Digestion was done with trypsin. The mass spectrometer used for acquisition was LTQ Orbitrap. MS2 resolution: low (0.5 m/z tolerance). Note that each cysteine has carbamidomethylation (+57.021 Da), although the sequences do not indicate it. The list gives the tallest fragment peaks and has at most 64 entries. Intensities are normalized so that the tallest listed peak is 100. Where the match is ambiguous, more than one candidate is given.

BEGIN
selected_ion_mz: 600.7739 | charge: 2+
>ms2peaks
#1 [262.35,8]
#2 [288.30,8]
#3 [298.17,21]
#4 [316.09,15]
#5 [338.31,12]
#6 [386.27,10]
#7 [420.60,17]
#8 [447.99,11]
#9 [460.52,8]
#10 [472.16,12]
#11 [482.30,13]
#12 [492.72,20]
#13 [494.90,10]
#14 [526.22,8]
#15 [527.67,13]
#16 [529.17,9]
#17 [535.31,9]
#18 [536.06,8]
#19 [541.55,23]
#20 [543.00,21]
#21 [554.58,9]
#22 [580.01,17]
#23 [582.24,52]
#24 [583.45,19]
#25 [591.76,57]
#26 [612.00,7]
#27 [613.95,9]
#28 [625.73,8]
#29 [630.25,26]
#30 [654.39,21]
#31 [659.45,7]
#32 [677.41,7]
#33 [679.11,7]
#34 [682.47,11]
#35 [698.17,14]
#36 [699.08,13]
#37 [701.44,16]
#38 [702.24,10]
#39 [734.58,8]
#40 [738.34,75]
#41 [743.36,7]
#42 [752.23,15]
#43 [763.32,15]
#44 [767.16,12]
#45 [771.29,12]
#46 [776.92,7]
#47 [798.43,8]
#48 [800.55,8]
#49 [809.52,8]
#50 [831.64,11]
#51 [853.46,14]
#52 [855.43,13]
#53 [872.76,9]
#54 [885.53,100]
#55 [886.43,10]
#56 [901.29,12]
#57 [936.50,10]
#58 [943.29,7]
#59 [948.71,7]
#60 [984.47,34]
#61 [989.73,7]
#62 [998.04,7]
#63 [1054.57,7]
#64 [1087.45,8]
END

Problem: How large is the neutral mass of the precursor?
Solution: 1199.533 Da. Working: subtract the proton mass 1.00728 from the m/z, then multiply by 2.

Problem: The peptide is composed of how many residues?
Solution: It contains 10 residues.

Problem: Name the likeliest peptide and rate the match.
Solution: DTVFDVDFDK - almost certain, 99%

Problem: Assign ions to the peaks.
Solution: 262.35 [y2]; 738.34 [y6]; 885.53 [y7]; 984.47 [y8]; 492.72 [y8^2]; 316.09 [b3]; 677.41 [b6]; 1054.57 [b9]; 298.17 [b3-18]; 659.45 [b6-18]; 288.30 [a3]; 591.76 [p-18^2]; 886.43 [y7 M+1]

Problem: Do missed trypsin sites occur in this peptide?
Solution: Count: 0.